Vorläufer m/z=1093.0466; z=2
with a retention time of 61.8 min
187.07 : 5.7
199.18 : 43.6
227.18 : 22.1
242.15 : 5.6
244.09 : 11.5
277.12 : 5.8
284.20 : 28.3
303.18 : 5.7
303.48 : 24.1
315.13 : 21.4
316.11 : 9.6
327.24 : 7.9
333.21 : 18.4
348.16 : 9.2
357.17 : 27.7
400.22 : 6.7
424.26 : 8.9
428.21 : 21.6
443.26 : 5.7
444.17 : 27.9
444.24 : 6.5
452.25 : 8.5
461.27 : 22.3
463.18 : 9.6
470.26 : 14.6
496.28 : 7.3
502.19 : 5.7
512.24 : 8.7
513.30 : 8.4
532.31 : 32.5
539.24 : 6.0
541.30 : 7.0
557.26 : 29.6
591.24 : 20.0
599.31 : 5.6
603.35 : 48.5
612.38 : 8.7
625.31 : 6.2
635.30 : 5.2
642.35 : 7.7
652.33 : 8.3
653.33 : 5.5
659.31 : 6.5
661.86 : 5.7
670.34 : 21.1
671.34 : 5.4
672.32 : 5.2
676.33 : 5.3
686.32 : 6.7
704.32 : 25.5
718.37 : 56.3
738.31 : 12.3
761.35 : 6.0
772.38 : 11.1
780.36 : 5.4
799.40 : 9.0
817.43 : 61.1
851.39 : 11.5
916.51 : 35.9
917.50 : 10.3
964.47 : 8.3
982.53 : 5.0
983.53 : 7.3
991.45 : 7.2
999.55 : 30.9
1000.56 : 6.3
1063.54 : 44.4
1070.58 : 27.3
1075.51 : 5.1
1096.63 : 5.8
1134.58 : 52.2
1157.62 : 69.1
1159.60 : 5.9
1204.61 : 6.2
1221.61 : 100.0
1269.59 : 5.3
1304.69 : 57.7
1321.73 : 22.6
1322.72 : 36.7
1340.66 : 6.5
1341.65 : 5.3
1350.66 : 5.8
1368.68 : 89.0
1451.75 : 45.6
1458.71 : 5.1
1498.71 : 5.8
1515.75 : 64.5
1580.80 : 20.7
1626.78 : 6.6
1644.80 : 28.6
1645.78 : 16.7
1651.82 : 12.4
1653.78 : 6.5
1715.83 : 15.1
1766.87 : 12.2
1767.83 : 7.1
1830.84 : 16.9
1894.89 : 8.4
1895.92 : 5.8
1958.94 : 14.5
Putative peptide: IIGADAEFFSAM(+15.99)VVDAAQSVK
Certainty: very high
Precursor mass error: +0.6 ppm
Bonds covered: 17 of 20
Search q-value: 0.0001
Source protein: T-complex protein 1 subunit alpha (CCT1, P12613)
Residues: 163-183
Taxon: Drosophila melanogaster
Residues whose order the peaks leave open: S19-K21
Labelled peaks: y12 = 1221.61, y13 = 1368.68, y12-CH4SO = 1157.62, y14 = 1515.75, y8 = 817.43, y13-CH4SO = 1304.69, y7 = 718.37, y11 = 1134.58, y6 = 603.35, y14-CH4SO = 1451.75, y10 = 1063.54, a2 = 199.18, y9 = 916.51, y5 = 532.31, y10-CH4SO = 999.55, y15 = 1644.80, b3 = 284.20, int(IGAD) = 357.17, y11-CH4SO = 1070.58, y4 = 461.27, b2 = 227.18, int(GADA) = 315.13, b7 = 670.34, y15-CH4SO = 1580.80, y3 = 333.21, y17 = 1830.84, y16 = 1715.83, b5 = 470.26, y19 = 1958.94, int(GAD) = 244.09, int(DAEF) = 463.18, int(DAE) = 316.11, int(AEF) = 348.16, b8-H2O = 799.40, b5-H2O = 452.25, a6 = 513.30, b7-H2O = 652.33, b9 = 964.47, a7 = 642.35, b6 = 541.30, y15-H2O = 1626.78, y4-NH3 = 444.24, b16 = 1653.78, b13-H2O = 1350.66, int(EF) = 277.12, y14-NH3 = 1498.71, int(AD) = 187.07, y4-H2O = 443.26, int(IGA) = 242.15, b12 = 1269.59, y13-NH3++ = 676.33

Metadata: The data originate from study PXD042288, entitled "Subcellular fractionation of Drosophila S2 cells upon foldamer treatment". This one is from Drosophila melanogaster. The sample: material: cultured cells; medium: Schneider's Drosophila medium; time: 48 h. The protein sample was treated with trypsin for digestion. Spectra were acquired by HCD fragmentation; the instrument was Q Exactive HF.